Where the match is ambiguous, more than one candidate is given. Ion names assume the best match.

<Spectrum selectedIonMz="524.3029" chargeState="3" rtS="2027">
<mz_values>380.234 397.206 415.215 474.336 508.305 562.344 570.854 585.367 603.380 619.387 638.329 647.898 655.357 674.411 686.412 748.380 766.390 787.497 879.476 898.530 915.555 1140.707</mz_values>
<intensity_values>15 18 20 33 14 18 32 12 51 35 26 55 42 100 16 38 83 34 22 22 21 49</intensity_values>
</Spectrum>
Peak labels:
y(4) 474.34
y(5) +E 603.38
y(6) +A 674.41
y(7) +I 787.50
y(8) +Q 915.56
y(10) +PK 1140.71
y(10)(2+) 570.85
y(11)(2+) +P 619.39
y(12)(2+) +G 647.90
y(5)-H2O 585.37
y(8)-NH3 898.53
y(10)-NH3(2+) 562.34
b(6)-H2O 638.33
b(7)-H2O 766.39
b(8)-H2O 879.48
internal GPPK 380.23
What it could be:
1) EFGPPKQIAETLIK, probability 99%
PTMs: none
Chemical formula: C73H119N17O21
Theoretical neutral mass: 1569.8766 Da
Precursor mass error: +6.5 ppm
Share of listed intensity explained: 80%
Bonds covered: 8 of 13
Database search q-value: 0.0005
Source protein: PsbP-like protein 1, chloroplastic (PPL1, P82538)
Taxon: Arabidopsis thaliana
Observed mass: 1569.887 Da
Order taken from the database: E1-F2, P5-K6, T11-K14

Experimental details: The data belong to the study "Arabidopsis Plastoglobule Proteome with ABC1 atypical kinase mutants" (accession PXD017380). Organism(s): Arabidopsis thaliana. Sample conditions: strain: Col-0; time: 2.5 weeks growth; medium: soil, 16 hour photoperiod. The digesting enzyme was trypsin. Instrument for these spectra: Q Exactive.